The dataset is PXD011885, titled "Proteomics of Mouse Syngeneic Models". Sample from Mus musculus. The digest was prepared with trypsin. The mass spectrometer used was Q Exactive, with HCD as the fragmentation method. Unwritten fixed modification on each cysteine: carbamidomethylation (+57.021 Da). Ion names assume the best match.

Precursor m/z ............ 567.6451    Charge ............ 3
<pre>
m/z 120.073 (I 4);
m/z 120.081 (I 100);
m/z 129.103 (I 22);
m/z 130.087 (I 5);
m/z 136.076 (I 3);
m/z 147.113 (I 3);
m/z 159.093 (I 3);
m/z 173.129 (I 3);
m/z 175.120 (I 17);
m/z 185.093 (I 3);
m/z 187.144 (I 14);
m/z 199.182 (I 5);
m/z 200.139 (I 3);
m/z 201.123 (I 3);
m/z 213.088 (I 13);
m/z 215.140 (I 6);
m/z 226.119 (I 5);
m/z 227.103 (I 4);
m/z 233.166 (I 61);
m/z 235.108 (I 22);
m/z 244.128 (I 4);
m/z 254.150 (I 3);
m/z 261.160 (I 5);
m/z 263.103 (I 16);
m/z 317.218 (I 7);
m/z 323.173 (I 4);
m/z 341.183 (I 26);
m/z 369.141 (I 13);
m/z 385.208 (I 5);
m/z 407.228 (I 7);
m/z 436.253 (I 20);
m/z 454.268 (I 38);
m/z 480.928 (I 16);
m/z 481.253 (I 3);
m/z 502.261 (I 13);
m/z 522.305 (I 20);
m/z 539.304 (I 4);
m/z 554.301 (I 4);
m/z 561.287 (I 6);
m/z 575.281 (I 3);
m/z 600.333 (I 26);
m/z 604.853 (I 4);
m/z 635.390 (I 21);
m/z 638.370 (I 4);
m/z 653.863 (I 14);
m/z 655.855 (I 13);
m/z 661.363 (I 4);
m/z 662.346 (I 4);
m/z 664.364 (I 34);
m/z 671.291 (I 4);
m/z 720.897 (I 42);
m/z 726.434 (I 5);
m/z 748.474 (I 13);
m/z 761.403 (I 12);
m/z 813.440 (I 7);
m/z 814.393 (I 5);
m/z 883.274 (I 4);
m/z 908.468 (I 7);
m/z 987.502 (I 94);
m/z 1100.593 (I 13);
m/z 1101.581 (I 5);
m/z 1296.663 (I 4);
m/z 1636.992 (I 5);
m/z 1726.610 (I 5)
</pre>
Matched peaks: 120.081 -> immonium F; 987.502 -> y9; 233.166 -> a2; 454.268 -> internal PDKL; 341.183 -> internal PDK; 129.103 -> y1-H2O; 480.928 -> y13^3; 213.088 -> internal PD; 1100.593 -> y10; 761.403 -> y7; 317.218 -> y3; 561.287 -> y5; 261.160 -> b2; 130.087 -> y1-NH3; 671.291 -> internal PESLED; 227.103 -> internal PE; 244.128 -> internal DK; 185.093 -> internal PD-CO; 147.113 -> y1; 173.129 -> internal SL-CO; 201.123 -> internal SL
Leading candidate: LFPDKLPESLEDGLK 0.99
Modifications: none
Molecular formula: C78H125N17O25
Calculated mass: 1699.9033 Da
Matched intensity: 51%
Backbone bonds with an ion: 7 of 14
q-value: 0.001
Protein match: Transcription factor 7 (Tcf7, Q00417)
Organism: Mus musculus
Measured neutral mass: 1699.913 Da
Order not fixed by the main ion series: L1-F2, P3-K5, P7-E8, S9-L10, E11-D12, G13-L14